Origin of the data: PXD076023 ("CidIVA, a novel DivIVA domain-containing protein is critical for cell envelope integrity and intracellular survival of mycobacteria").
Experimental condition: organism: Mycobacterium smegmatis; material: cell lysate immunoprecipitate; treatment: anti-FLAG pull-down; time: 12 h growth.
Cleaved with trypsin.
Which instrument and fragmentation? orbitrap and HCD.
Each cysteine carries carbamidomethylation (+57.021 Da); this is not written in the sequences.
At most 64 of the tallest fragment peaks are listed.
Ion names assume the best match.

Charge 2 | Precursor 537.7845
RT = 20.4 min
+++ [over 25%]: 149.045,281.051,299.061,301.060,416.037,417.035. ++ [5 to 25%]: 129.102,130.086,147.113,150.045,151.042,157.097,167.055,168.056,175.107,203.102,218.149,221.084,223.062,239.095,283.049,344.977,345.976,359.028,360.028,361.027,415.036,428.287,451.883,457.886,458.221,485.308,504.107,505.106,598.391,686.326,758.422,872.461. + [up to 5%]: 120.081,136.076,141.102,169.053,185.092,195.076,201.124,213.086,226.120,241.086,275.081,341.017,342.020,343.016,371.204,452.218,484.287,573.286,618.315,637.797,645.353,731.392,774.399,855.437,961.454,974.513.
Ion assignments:
y1: 147.113
y2: 218.149
y4: 428.287
y5: 485.308
y6: 598.391
y7: 758.422
y8: 872.461
b2: 203.102
y1-H2O: 129.102
y1-NH3: 130.086
y2-NH3: 201.124
y7-NH3++: 371.204
y8-NH3: 855.437
b2-H2O: 185.092
a2: 175.107
Plausible peptides: {"TTNCLGPLAK": "99%"}
Modified residues: only the fixed ones | Formula: C45H79N13O15S | Monoisotopic mass: 1073.5539 Da | Precursor error: +0.5 ppm | Matched intensity: 16% | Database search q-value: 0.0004 | Measured neutral mass: 1073.554 Da | Specificity: one end was not made by the enzyme